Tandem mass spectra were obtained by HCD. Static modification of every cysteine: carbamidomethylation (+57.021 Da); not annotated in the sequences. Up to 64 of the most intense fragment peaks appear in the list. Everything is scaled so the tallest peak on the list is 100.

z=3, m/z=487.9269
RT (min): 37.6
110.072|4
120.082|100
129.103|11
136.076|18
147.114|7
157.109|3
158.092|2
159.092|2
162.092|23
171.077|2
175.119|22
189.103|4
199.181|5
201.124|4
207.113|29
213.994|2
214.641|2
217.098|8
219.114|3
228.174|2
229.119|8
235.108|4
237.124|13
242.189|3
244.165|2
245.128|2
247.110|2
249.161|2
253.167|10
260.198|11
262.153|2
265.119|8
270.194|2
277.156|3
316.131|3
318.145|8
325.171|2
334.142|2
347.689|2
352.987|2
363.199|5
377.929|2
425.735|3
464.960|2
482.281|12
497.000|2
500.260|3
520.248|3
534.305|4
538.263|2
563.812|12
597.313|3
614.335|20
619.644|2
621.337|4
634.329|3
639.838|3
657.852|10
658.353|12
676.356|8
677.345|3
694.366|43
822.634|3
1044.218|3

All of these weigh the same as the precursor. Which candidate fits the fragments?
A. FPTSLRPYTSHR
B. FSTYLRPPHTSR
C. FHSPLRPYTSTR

B, that is, FSTYLRPPHTSR.

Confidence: 0.99
Annotated peaks: 175.12: y1 | 262.15: y2 | 363.20: y3 | 500.26: y4 | 597.31: y5 | 694.37: y6 | 347.69: y6++ | 425.74: y7++ | 482.28: y8++ | 563.81: y9++ | 614.34: y10++ | 657.85: y11++ | 235.11: b2 | 157.11: y1-H2O | 158.09: y1-NH3 | 245.13: y2-NH3 | 676.36: y6-H2O | 677.35: y6-NH3 | 217.10: b2-H2O | 318.15: b3-H2O | 207.11: a2 | 237.12: int TY-CO | 247.11: int TY-H2O | 249.16: int YL-CO | 265.12: int TY | 270.19: int LR | 277.16: int YL | 534.31: int TYLR | 110.07: imm. H | 120.08: imm. F | 136.08: imm. Y | 658.35: y11++ isotope